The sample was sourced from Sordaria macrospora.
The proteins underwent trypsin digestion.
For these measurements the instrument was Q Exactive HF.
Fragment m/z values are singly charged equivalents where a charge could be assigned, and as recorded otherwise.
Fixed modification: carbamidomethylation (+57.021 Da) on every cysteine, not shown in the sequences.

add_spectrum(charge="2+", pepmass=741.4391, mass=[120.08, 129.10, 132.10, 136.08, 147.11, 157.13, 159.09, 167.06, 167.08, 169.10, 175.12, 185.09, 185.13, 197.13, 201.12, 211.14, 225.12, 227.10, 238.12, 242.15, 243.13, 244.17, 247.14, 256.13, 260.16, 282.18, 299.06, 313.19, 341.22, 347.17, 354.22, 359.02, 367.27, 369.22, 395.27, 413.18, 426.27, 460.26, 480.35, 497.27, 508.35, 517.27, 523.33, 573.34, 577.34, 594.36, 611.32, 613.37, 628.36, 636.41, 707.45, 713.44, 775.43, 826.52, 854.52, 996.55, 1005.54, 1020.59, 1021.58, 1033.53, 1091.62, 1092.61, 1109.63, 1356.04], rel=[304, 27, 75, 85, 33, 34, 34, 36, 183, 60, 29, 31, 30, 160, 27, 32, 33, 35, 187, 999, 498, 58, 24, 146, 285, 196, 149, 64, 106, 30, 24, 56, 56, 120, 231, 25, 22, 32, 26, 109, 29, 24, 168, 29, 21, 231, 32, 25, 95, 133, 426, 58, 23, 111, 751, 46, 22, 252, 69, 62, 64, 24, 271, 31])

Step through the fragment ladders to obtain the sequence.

Converting the precursor at m/z 741.4391 (2+) to neutral mass gives 1480.864 Da.

In the y series, reading runs from the C-terminus and begins at water plus a proton (19.018):
y1 132.10: +113.08 = L/I
y2 260.16: +128.06 = Q
y? 628.36: +368.20 = residues not identified by this step
y? 775.43: +147.07 = F
Difference between MH+ and the last y ion: 706.44 = residues not identified by this step

The b ions, taken from the N-terminus, build up from a proton (1.007):
b2 211.14: +210.13 = a mass that would fit L/I + P
b3 282.18: +71.04 = A
b4 395.27: +113.09 = L/I
b5 508.35: +113.08 = L/I
b6 636.41: +128.06 = Q
b7 707.45: +71.04 = A
b8 854.52: +147.07 = F
b? 1109.63: +255.11 = residues not identified by this step
Going from the last b ion to the whole peptide (MH+ minus water): 354.23 = residues not identified by this step

From b 1109.63, y 260.16 and the neutral mass: 113.09 = L/I

Reading, N- to C-terminus: {210.13}ALLQAF{255.11}LQL (unresolved stretches are given as masses). Read L as L or I.

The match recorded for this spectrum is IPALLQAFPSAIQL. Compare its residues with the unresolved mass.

210.13 Da is IP, whose residues add up to 210.137.
255.11 Da is PSA, whose residues add up to 255.122.
The whole peptide comes to 1480.865 Da, against 1480.864 measured.

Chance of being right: 99%
Annotation: y(2)-H2O at 242.15, b(8) at 854.52, y(2)-NH3 at 243.13, b(7) at 707.45, imm(F) at 120.08, y(2) at 260.16, b(11) at 1109.63, b(10)-H2O at 1020.59, int PALLQA at 594.36, b(4) at 395.27, b(3) at 282.18, int PSA-H2O at 238.12, int PS-H2O at 167.08, int PALLQ at 523.33, int PSA at 256.13, b(6) at 636.41, int PSAI at 369.22, a(8) at 826.52, int PSAIQ at 497.27, y(6) at 628.36, y(1) at 132.10, b(10)-NH3 at 1021.58, b(11)-H2O at 1091.62, int LQA at 313.19, int PA at 169.10, a(4) at 367.27, int AL-CO at 157.13, int LQAF at 460.26, b(2) at 211.14, int PS at 185.09, int QAF at 347.17, int AL at 185.13, b(5) at 508.35, a(5) at 480.35, b(11)-NH3 at 1092.61, y(7) at 775.43, y(4)-H2O at 426.27